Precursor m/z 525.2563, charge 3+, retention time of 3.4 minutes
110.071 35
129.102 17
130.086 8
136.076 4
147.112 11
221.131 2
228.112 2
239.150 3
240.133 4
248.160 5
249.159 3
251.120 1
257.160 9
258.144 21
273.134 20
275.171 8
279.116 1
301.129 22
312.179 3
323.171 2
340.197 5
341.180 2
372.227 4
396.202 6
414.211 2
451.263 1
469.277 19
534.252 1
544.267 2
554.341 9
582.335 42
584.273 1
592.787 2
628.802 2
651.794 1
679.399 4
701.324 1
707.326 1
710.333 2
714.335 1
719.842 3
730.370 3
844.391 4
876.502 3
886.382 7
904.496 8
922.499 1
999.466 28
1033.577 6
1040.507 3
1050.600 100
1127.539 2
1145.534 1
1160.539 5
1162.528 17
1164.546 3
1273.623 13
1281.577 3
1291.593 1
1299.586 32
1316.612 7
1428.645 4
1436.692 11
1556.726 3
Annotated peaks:
147.112	y1
275.171	y2
534.252	y5
730.370	y7
1160.539	y10
1273.623	y11
1436.692	y12
301.129	b2
414.211	b3
844.391	b6
1040.507	b8
592.787	b10²⁺
1299.586	b11
714.335	b12²⁺
129.102	y1-H2O
130.086	y1-NH3
257.160	y2-H2O
258.144	y2-NH3
628.802	y11-NH3²⁺
710.333	y12-NH3²⁺
396.202	b3-H2O
584.273	b10-NH3²⁺
1281.577	b11-H2O
273.134	a2
341.180	int. PVGS
544.267	int. LC[+57.0215]NR
110.071	Imm-H
136.076	Imm-Y
Proposed peptides: {"HYLC[+57.0215]NRPVGSDQK": "near certain"}
Elemental formula: C66H104N22O21S; Error: +0.2 ppm; Neutral mass: 1572.747 Da

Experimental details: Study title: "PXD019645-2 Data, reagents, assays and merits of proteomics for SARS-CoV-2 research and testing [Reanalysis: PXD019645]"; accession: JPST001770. Protease for the digest: trypsin. Acquisition instrument: Orbitrap Fusion Lumos.